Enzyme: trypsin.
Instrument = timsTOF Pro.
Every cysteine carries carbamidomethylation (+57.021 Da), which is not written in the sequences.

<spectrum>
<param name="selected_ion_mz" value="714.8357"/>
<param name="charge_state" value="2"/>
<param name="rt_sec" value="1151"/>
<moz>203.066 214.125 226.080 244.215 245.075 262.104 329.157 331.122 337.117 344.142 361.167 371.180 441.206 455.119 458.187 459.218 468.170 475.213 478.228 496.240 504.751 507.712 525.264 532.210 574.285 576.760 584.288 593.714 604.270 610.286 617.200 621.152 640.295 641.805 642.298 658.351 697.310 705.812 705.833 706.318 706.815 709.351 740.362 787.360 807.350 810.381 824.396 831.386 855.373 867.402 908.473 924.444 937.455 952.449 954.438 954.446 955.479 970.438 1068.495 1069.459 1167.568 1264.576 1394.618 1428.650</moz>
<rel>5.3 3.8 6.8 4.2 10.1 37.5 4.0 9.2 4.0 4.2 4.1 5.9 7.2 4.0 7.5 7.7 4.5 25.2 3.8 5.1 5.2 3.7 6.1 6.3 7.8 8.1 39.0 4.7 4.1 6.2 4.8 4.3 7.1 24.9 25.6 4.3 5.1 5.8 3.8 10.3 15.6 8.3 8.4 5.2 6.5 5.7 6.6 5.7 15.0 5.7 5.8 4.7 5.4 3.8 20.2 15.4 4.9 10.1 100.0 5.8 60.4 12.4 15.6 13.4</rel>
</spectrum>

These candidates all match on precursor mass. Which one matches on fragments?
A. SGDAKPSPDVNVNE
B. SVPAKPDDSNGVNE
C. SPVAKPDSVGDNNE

SGDAKPSPDVNVNE, listed as A.

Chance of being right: 0.99
Fragment annotation:
262.10: y(2)
361.17: y(3)
475.21: y(4)
574.29: y(5)
970.44: y(9)
331.12: b(4)
459.22: b(5)
740.36: b(8)
855.37: b(9)
954.45: b(10)
1068.50: b(11)
1167.57: b(12)
584.29: b(12) 2+
245.08: y(2)-NH3
344.14: y(3)-NH3
458.19: y(4)-NH3
952.45: y(9)-H2O
441.21: b(5)-H2O
1264.58: b(13)-NH3
705.83: parent-H2O 2+
706.32: parent-NH3 2+
1428.65: parent
496.24: int(PSPDV)
525.26: int(PDVNV)
706.82: parent-NH3 2+ isotope